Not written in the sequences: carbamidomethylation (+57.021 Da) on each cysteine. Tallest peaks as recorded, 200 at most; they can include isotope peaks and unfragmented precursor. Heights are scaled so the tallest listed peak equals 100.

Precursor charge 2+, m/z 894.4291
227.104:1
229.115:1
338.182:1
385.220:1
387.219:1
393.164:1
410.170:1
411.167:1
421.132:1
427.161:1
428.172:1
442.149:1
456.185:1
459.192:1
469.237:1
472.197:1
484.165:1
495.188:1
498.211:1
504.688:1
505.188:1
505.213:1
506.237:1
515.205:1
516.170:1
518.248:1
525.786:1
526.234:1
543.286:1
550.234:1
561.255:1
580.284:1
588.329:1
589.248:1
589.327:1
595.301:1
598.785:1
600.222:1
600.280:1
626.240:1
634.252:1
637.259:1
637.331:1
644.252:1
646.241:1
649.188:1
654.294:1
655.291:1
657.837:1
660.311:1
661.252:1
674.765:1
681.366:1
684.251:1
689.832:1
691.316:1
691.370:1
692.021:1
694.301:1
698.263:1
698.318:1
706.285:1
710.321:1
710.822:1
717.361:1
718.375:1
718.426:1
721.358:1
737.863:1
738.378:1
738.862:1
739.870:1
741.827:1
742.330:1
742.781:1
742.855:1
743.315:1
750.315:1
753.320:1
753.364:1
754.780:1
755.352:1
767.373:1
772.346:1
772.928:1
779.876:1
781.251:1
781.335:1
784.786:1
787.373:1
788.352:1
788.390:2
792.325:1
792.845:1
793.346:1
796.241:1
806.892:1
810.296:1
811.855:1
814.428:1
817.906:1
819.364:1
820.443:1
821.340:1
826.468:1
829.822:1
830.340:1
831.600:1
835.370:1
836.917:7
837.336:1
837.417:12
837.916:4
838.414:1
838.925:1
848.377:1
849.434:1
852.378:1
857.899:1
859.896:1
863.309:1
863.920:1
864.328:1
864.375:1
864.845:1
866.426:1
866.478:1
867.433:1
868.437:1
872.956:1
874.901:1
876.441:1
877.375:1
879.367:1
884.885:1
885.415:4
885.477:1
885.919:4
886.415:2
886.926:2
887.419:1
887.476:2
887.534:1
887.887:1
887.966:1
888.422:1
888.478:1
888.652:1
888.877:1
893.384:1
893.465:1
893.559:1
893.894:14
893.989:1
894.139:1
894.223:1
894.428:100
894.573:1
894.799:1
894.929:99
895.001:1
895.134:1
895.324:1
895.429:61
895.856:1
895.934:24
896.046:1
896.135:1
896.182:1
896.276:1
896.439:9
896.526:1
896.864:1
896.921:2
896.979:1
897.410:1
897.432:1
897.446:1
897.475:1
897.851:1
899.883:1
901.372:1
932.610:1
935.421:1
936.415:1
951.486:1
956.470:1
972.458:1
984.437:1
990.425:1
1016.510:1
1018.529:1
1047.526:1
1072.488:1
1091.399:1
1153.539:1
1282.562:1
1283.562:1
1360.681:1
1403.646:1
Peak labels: 338.182 -> y2 | 410.170 -> b4-H2O | 428.172 -> b4 | 515.205 -> b5 | 588.329 -> y4 | 589.327 -> y4 isotope | 626.240 -> b6-H2O | 637.331 -> y10 2+ | 644.252 -> b6 | 717.361 -> y5 | 737.863 -> y12 2+ | 772.346 -> b7 | 779.876 -> y13-NH3 2+ | 788.390 -> y13 2+ | 836.917 -> y14 2+ | 837.417 -> y14 2+ isotope | 837.916 -> y14 2+ 2nd isotope | 838.414 -> y14 2+ 3rd isotope | 885.415 -> precursor-H2O 2+ | 885.919 -> precursor-H2O 2+ isotope | 886.415 -> precursor-H2O 2+ 2nd isotope | 887.476 -> y7 | 894.428 -> precursor 2+ | 894.929 -> precursor 2+ isotope | 901.372 -> b8 | 1016.510 -> y8 | 1360.681 -> y11
Candidates: {"DPTNSEKEAVEHIYR": "99%"}
PTMs: none; Monoisotopic mass: 1786.8486 Da; Error: -2.8 ppm; Explained intensity: 58%; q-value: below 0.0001

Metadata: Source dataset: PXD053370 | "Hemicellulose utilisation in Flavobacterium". Derived from Flavobacterium sp. F52. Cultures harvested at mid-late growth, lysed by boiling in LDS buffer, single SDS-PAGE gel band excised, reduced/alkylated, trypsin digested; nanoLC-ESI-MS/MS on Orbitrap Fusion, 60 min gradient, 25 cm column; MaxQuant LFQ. Experimental condition: strain: DSM2064 (UW101); material: whole cells; medium: minimal A medium with xyloglucan. Protease for the digest: trypsin. The mass spectrometer was Orbitrap Fusion.